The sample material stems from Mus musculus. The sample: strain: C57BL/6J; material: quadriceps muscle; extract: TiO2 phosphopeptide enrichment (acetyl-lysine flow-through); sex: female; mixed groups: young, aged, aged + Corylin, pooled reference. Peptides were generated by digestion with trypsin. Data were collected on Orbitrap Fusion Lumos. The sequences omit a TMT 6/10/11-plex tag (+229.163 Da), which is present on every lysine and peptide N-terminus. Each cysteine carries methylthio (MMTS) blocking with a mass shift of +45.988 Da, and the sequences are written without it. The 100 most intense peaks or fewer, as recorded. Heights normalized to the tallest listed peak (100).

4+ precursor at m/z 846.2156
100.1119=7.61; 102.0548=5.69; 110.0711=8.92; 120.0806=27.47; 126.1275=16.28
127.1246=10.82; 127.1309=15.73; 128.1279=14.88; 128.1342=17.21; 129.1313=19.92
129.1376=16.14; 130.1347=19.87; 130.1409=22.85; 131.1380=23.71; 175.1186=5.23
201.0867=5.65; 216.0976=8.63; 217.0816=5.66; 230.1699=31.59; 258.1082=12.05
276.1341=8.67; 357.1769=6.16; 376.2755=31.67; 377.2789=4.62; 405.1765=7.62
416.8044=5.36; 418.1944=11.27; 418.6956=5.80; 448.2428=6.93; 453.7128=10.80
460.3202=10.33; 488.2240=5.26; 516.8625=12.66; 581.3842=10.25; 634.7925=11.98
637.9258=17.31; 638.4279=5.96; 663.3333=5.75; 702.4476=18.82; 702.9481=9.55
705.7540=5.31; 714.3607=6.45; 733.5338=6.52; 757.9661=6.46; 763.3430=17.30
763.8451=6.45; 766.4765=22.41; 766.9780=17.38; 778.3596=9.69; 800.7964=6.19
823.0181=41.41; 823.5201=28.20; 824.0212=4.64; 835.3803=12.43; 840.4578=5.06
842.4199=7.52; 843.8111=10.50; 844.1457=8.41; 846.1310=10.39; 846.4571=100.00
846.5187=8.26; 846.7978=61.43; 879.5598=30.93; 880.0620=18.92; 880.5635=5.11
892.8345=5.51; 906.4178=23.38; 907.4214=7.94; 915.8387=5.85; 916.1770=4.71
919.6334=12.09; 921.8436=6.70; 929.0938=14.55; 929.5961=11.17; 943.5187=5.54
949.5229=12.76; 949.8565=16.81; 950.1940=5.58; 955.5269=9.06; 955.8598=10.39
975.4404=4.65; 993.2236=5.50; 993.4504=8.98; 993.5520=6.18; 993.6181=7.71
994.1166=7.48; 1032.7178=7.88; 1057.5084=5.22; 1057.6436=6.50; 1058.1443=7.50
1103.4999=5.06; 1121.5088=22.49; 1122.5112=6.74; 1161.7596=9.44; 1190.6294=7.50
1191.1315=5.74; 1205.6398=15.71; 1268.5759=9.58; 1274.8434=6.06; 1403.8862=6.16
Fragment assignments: 376.28 y1 +K, 733.53 y2 +K, 416.80 y3++ +V, 919.63 y4 +S, 460.32 y4++, 1032.72 y5 +L, 516.86 y5++, 1161.76 y6 +E, 581.38 y6++, 1274.84 y7 +L, 637.93 y7++, 1403.89 y8 +E, 702.45 y8++, 766.48 y9++ +Q, 823.02 y10++ +L, 879.56 y11++ +I, 929.09 y12++ +V, 993.62 y13++ +E, 1057.64 y14++ +Q, 448.24 b2 +AM(ox), 663.33 b4 +SQ, 778.36 b5 +D, 835.38 b6 +G, 906.42 b7 +A, 993.45 b8 +S, 1121.51 b9 +Q, 1268.58 b10 +F, 757.97 y9-NH3++, 714.36 b5-CH4SO, 842.42 b7-CH4SO, 975.44 b8-H2O, 1057.51 b9-CH4SO, 1103.50 b9-H2O, 216.10 int. SQ, 258.11 int. QE, 276.13 int. QF, 357.18 int. QEV, 405.18 int. FQE, 102.05 imm E, 120.08 imm F, 230.17 cleaved tag, 126.13 reporter ion, 127.12 reporter ion, 127.13 reporter ion, 128.13 reporter ion, 128.13 reporter ion, 129.13 reporter ion, 129.14 reporter ion, 130.13 reporter ion, 130.14 reporter ion, 131.14 reporter ion, 377.28 y1 13C, 638.43 y7++ 13C, 702.95 y8++ 13C, 766.98 y9++ 13C, 823.52 y10++ 13C, 824.02 y10++ 13C2, 880.06 y11++ 13C, 880.56 y11++ 13C2, 907.42 b7 13C, 929.60 y12++ 13C, 994.12 y13++ 13C, 1058.14 y14++ 13C, 1122.51 b9 13C
First choice: AM(ox)SQDGASQFQEVILQELELSVKK
Chance of being right: 0.99
Mods: oxidation on M2; Molecular formula: C140[13C]12H252N33[15N]3O47S; Calculated mass: 3380.8470 Da